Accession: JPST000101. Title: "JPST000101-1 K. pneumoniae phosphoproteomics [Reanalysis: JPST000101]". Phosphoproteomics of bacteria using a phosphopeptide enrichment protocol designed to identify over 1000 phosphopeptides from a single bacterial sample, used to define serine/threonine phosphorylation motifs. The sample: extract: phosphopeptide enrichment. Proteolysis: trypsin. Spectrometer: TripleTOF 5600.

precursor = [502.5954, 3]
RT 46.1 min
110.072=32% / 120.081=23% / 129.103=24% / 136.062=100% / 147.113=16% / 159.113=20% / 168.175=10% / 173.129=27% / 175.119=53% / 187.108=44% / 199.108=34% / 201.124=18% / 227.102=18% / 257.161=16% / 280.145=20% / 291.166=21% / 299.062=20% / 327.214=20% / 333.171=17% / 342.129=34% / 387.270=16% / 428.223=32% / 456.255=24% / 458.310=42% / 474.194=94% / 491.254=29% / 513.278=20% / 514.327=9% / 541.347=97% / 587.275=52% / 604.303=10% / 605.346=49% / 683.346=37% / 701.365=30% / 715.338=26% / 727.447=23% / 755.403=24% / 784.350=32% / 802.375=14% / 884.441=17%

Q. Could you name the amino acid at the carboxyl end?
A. Arginine [R].

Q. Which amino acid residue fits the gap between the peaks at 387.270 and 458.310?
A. Delta = 71.040; match: alanine (A) (residue mass 71.037).

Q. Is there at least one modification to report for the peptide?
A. Yes, modified as follows: oxidation on M9.

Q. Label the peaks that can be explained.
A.
y1 +R 175.119
y3 +LV 387.270
y4 +A 458.310
y5 +M(+15.99) 605.346
b4 474.194
b5 +L 587.275
b6 +Q 715.338
b7 +S 802.375
y2-NH3 257.161
y5-CH4SO 541.347
y7-CH4SO 727.447
y12-NH3++ 701.365

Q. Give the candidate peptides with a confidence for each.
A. SRDDLQSVM(+15.99)ALVR, secure, 99%
Probable second peptide in the scan: RGIEGTSLDVPEDIVHSGK (4+), giving y1 147.113, y3 291.166, b3 327.214, y4 428.223, b4 456.255, b5 513.278, y7 755.403